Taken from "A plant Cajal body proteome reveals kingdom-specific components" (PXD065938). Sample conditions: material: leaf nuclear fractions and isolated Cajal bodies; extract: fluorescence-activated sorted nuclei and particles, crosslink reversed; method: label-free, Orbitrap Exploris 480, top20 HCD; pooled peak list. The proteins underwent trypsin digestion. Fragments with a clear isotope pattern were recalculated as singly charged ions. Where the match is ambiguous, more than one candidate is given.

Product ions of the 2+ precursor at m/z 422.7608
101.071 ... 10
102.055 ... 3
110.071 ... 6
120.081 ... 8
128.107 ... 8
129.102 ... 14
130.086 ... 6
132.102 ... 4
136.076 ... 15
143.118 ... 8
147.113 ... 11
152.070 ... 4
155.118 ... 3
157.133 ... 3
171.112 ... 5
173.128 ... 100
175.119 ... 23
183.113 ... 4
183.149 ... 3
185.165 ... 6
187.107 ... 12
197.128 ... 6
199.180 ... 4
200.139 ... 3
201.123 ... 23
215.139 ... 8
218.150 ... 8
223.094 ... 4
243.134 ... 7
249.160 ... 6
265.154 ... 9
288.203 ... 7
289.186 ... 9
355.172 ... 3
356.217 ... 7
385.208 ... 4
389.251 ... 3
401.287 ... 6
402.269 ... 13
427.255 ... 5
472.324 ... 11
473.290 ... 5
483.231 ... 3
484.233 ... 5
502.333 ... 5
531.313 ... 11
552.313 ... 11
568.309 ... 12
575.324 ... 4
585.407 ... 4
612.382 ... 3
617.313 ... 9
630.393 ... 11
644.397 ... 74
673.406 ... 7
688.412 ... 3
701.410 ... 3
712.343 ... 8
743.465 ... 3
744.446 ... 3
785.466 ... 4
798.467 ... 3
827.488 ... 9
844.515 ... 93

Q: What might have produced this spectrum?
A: TVLELAAK (prob. 0.99)

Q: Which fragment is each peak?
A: immonium E at 102.055, y1-H2O at 129.102, y1-NH3 at 130.086, y1 at 147.113, a2 at 173.128, b2-H2O at 183.113, y2-H2O at 200.139, b2 at 201.123, y2 at 218.150, y3 at 289.186, int(LEL) at 356.217, int(ELAA) at 385.208, y4 at 402.269, int(LELA) at 427.255, y5 at 531.313, y6 at 644.397, y7 at 743.465, p at 844.515

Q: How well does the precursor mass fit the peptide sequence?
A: Theory gives m/z 422.7606; the error is then +0.6 ppm.

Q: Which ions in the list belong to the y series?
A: y1, y2, y3, y4, y5, y6 and y7.